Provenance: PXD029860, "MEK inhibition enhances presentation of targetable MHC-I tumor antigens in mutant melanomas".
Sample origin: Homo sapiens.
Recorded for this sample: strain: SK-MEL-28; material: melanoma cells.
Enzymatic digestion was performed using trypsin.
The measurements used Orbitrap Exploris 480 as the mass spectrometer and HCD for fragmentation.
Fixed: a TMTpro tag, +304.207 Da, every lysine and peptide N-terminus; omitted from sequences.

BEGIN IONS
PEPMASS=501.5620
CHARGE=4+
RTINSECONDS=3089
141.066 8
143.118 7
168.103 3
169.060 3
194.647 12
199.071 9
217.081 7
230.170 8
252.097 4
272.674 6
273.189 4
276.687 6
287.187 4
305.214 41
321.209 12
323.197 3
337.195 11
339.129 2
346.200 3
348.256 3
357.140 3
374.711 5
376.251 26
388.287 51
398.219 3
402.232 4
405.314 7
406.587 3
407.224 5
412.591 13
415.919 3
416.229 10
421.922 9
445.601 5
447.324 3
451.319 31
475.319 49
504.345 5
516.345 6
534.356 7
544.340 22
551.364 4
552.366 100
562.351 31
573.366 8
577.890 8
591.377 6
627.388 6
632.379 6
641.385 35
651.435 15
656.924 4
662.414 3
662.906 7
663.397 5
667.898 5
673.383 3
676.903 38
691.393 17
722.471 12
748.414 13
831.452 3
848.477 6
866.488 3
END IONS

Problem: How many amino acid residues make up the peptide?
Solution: Residue count: 11.

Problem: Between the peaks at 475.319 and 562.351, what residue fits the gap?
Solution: The peaks are 87.032 apart, matching serine (S) with residue mass 87.032.

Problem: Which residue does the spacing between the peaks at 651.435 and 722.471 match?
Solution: The gap equals 71.036 and corresponds to alanine (A), which has a residue mass of 71.037.

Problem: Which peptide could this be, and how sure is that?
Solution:
- AVSEGTKAVTK (confidence 99%)

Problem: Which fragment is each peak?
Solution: 451.319 y1, 552.366 y2, 276.687 y2++, 651.435 y3, 722.471 y4, 577.890 y5++, 656.924 y7++, 376.251 b1, 475.319 b2, 562.351 b3, 691.393 b4, 748.414 b5, 641.385 b7++, 676.903 b8++, 544.340 b3-H2O, 673.383 b4-H2O, 831.452 b6-H2O, 632.379 b7-H2O++, 667.898 b8-H2O++, 348.256 a1, 447.324 a2, 534.356 a3, 663.397 a4, 199.071 int. SE-H2O, 217.081 int. SE, 504.345 int. KA, 573.366 int. GTK-H2O, 591.377 int. GTK, 662.414 int. GTKA, 305.214 whole tag